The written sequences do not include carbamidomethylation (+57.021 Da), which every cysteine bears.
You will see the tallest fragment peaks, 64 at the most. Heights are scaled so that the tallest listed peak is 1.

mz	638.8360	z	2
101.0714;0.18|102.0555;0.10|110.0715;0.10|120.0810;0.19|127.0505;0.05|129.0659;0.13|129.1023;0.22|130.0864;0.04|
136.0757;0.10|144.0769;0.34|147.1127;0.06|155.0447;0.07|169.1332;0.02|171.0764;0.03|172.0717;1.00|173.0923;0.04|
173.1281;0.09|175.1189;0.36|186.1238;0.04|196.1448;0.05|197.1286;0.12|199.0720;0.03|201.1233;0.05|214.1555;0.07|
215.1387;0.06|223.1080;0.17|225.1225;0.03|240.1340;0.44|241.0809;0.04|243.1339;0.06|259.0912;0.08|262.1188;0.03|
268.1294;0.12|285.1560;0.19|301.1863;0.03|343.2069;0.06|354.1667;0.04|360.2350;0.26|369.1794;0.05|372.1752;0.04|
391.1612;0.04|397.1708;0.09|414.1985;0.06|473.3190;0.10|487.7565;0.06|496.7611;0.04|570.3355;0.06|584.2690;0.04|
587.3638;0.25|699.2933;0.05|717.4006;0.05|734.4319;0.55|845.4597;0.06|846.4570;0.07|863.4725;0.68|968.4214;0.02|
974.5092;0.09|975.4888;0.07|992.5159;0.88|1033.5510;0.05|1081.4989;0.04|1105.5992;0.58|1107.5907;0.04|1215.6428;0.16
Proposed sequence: (+43.01)-QIEEFNIGKR
Posterior probability: 80%
Explained peaks: imm Q = 101.0714, imm E = 102.0555, imm F = 120.0810, a1 = 144.0769, b1 = 172.0717, y1 = 175.1189, internal GK = 186.1238, internal IE-CO = 215.1387, internal IE-H2O = 225.1225, internal EE-H2O = 241.0809, internal IE = 243.1339, internal EE = 259.0912, internal FN = 262.1188, b2-NH3 = 268.1294, b2 = 285.1560, y3-NH3 = 343.2069, internal IEE-H2O = 354.1667, y3 = 360.2350, internal IEE = 372.1752, internal EFN = 391.1612, b3-NH3 = 397.1708, b3 = 414.1985, y4 = 473.3190, y8-H2O^2 = 487.7565, y8^2 = 496.7611, y5-NH3 = 570.3355, y5 = 587.3638, y6-NH3 = 717.4006, y6 = 734.4319, y7-H2O = 845.4597, y7 = 863.4725, y8-H2O = 974.5092, y8-NH3 = 975.4888, y8 = 992.5159, y9 = 1105.5992

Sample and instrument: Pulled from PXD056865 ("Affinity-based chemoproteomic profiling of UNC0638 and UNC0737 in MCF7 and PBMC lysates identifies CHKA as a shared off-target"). Organism of origin: Homo sapiens. Conditions of this sample: strain: MCF7; material: whole cell lysate; extract: affinity pull-down on immobilised UNC0965 (biotinylated UNC0638). Digestion of the proteins employed trypsin. The instrument in this experiment was Q Exactive. Peaks come from MaxQuant's processed lists, in which most multiply charged fragments are given as 1+.